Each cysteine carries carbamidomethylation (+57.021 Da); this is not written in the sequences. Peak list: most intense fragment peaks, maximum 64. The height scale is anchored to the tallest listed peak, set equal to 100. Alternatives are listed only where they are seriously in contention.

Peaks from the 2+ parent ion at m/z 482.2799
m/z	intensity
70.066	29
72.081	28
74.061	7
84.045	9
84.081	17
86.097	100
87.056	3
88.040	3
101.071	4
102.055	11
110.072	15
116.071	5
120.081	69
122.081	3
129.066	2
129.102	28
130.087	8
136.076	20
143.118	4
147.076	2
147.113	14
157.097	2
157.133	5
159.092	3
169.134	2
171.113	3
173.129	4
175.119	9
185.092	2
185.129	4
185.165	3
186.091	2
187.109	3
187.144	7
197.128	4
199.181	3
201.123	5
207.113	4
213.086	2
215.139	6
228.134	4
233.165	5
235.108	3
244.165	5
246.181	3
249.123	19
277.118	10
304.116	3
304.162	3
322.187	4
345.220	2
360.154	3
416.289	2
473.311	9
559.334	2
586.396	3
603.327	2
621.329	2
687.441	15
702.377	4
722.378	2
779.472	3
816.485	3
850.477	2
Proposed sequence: FETIGGLVK
Posterior probability: 0.99
Chemical formula: C45H74N10O13 | Monoisotopic mass: 962.5437 Da | Error: +1.6 ppm | Backbone bonds with an ion: 7 of 8 | Protein match: Uncharacterized protein (PMEA_00021566, A0AAU9VVV2)
Marked peaks: 72.081: V immonium, 74.061: T immonium, 84.045: E-H2O immonium, 84.081: K-NH3 immonium, 86.097: L/I immonium, 102.055: E immonium, 120.081: F immonium, 129.102: y1-H2O, 130.087: y1-NH3, 143.118: int. IG-CO, 147.113: y1, 171.113: int. IG, 187.144: int. TI-CO, 197.128: int. TI-H2O, 215.139: int. TI, 228.134: int. IGG, 246.181: y2, 249.123: a2, 277.118: b2, 360.154: b3-H2O, 416.289: y4, 473.311: y5, 586.396: y6, 687.441: y7, 816.485: y8

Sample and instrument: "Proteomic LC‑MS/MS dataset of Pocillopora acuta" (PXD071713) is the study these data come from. Sample origin: Pocillopora acuta. Conditions of this sample: material: whole larvae (pool of 10); time: stage 4 settler. The proteins had been digested by trypsin. MS/MS on Q Exactive HF, fragmentation by HCD.